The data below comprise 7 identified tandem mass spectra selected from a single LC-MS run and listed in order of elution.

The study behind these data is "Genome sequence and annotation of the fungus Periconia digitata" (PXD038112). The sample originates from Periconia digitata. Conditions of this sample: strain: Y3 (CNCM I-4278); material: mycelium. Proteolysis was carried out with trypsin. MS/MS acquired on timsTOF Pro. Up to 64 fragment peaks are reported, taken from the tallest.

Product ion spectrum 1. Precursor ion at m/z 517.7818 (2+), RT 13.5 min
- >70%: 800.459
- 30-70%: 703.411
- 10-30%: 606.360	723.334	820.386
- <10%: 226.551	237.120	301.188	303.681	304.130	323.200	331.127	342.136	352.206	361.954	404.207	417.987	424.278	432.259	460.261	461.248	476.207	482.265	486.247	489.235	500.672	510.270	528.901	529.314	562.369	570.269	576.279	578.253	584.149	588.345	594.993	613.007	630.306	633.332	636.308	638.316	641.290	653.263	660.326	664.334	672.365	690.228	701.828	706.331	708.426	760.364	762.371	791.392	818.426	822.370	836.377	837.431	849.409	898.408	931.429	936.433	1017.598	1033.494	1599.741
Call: AYPPPPAPPK - highly likely
Mass error: -10.3 ppm; Bonds covered: 5 of 9; Stretches of unproven order: P5-P8, P9-K10
Matched peaks: y6 (606.36) | y6²⁺ (303.68) | y7 (703.41) | y7²⁺ (352.21) | y8 (800.46) | y9²⁺ (482.27) | b8 (791.39)

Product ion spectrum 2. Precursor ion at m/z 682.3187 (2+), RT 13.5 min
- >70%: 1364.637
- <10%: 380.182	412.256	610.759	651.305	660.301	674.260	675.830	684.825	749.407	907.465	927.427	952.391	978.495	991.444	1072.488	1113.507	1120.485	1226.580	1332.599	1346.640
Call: HLDADVADDPAPK - almost certain
Mass error: -13.7 ppm; Bonds covered: 6 of 12; Stretches of unproven order: D3-A4, D5-V6, A7-D9, P10-A11, P12-K13
Matched peaks: y4 (412.26) | y9 (927.43) | y11 (1113.51) | y12 (1226.58) | b6 (651.31) | b9 (952.39) | b11 (1120.49)

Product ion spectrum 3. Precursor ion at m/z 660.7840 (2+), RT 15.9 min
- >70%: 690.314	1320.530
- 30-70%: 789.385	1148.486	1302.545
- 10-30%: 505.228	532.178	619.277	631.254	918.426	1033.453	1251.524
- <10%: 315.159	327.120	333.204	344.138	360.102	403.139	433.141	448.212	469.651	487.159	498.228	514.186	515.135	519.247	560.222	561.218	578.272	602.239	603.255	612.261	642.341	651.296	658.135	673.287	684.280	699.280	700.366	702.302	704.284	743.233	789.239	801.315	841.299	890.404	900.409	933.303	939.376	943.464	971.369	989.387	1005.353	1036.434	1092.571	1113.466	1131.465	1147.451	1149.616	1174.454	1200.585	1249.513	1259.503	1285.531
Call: ATDDEVANGDWK - almost certain
Mass error: -7.2 ppm; Bonds covered: 10 of 11; Stretches of unproven order: D10-W11
Matched peaks: y3 (448.21) | y4 (505.23) | y5 (619.28) | y6 (690.31) | y7 (789.39) | y8 (918.43) | y9 (1033.45) | y10 (1148.49) | y11 (1249.51) | b4 (403.14) | b5 (532.18) | b6 (631.25) | b7 (702.30) | b11 (1174.45) | y6-NH3 (673.29) | y8-H2O (900.41) | y10-NH3 (1131.47) | b5-H2O (514.19) | b7-H2O (684.28) | b10-NH3 (971.37) | a6 (603.26) | int. DDE (360.10)

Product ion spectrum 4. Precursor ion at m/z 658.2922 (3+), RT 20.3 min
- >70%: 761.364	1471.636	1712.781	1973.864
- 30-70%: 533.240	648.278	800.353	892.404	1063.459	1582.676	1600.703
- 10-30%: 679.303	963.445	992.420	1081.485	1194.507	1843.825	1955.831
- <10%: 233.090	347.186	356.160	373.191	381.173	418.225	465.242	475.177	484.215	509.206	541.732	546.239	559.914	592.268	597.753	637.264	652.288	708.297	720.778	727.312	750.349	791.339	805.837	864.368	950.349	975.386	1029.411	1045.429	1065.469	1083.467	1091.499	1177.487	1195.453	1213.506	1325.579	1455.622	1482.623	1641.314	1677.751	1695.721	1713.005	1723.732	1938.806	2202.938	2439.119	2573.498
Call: EMLQNHEQAMIDDAEAK - almost certain
Mass error: -6.0 ppm; Bonds covered: 12 of 16; Stretches of unproven order: H6-E7, E15-K17
Matched peaks: y3 (347.19) | y4 (418.23) | y6 (648.28) | y7 (761.36) | y8 (892.40) | y9 (963.45) | y10 (1091.50) | y12²⁺ (679.30) | y13 (1471.64) | y14²⁺ (800.35) | y15 (1712.78) | y16 (1843.83) | b9 (1081.49) | b11 (1325.58) | y13-H2O²⁺ (727.31) | y14-NH3 (1582.68) | y14-H2O²⁺ (791.34) | b3-H2O (356.16) | b4-H2O (484.22) | b7-H2O (864.37) | b8-H2O (992.42) | b9-H2O (1063.46) | b10-H2O (1194.51) | b10-H2O²⁺ (597.75) | p-H2O³⁺ (652.29) | int. MLQ (373.19) | int. QNHE (509.21)

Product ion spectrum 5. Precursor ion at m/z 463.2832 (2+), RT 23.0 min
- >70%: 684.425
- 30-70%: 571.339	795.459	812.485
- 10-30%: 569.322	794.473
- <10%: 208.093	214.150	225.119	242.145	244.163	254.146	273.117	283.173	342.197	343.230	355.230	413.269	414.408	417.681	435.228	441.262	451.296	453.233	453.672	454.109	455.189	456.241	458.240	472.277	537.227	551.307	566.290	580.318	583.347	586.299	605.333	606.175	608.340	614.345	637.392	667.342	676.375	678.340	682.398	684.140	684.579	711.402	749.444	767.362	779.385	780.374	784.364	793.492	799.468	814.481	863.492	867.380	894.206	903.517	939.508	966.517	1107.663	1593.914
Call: IQIVEVPK - almost certain
Mass error: -13.6 ppm; Bonds covered: 6 of 7; Stretches of unproven order: P7-K8
Matched peaks: y2 (244.16) | y3 (343.23) | y4 (472.28) | y5 (571.34) | y6 (684.43) | y7 (812.49) | b2 (242.15) | b3 (355.23) | b5 (583.35) | b6 (682.40) | y7-H2O (794.47) | y7-NH3 (795.46) | b2-NH3 (225.12) | a2 (214.15) | int. IVE (342.20)

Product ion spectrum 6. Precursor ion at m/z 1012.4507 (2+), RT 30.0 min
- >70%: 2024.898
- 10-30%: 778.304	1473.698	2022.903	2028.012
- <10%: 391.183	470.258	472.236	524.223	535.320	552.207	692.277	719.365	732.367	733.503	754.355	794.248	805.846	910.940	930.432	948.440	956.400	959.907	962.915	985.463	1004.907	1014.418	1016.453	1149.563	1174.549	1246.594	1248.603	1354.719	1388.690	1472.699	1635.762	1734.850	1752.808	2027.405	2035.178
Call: LC(cam)DYPEPGPEFAVASESR - highly likely
Mass error: -6.2 ppm; Bonds covered: 5 of 17; Stretches of unproven order: L1-D3, P5-E6, G8-F11, A12-R18
Matched peaks: y7 (719.37) | y11 (1149.56) | y12 (1246.59) | y14 (1472.70) | y15 (1635.76) | b4 (552.21) | b6 (778.30)

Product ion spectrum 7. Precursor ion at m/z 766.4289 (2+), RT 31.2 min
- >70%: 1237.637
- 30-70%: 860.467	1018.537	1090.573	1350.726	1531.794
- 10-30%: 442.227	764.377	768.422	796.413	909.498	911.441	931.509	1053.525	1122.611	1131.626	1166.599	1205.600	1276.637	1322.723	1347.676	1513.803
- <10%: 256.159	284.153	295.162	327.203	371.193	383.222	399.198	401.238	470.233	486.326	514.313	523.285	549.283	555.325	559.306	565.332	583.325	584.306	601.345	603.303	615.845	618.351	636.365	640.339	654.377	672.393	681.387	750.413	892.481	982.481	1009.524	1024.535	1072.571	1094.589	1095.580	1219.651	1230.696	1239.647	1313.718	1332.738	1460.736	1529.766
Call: LSTVLSAPTLTVSDK - highly likely
Mass error: -4.7 ppm; Bonds covered: 6 of 14; Stretches of unproven order: L1-T3, P8-L10, T11-K15
Matched peaks: y5 (549.28) | y8 (860.47) | y9 (931.51) | y10 (1018.54) | y11 (1131.63) | y12 (1230.70) | y12²⁺ (615.85) | b4 (401.24) | b6 (601.35) | b7 (672.39) | y13-H2O (1313.72) | b4-H2O (383.22) | b7-H2O (654.38)